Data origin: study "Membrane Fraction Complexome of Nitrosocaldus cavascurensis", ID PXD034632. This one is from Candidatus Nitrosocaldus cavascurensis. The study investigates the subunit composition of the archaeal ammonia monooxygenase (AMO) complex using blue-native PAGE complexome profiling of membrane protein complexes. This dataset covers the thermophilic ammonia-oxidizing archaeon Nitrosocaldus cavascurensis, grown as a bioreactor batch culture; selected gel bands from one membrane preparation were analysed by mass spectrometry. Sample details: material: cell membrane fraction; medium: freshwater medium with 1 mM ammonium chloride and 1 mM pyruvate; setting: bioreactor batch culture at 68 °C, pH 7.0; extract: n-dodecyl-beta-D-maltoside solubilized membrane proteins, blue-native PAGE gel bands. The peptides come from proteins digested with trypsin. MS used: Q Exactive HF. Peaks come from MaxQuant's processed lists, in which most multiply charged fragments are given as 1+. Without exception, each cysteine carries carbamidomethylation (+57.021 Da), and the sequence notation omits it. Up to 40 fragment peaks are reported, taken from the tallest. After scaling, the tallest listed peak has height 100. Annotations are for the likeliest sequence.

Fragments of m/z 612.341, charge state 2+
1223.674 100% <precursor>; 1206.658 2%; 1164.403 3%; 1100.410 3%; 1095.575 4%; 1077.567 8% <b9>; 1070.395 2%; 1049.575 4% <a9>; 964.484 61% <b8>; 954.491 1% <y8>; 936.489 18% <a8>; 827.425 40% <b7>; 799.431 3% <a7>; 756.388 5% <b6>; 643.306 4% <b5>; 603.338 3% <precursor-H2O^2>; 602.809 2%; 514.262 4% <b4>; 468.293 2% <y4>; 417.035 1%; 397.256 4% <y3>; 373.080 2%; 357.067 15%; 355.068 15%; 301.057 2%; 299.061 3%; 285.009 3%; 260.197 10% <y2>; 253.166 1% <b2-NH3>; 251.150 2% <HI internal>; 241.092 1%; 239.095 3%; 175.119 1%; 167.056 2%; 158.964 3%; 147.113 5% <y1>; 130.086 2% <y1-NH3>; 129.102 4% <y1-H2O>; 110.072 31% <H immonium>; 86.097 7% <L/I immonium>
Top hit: IREDEIAHIK 99%
Modifications: none
Calculated mass: 1222.6670 Da
Bond coverage: 7 of 9
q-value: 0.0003
Organism: Candidatus Nitrosocaldus
Measured neutral mass: 1222.667 Da
Residues the ladder does not order: I1-R2, E3-D4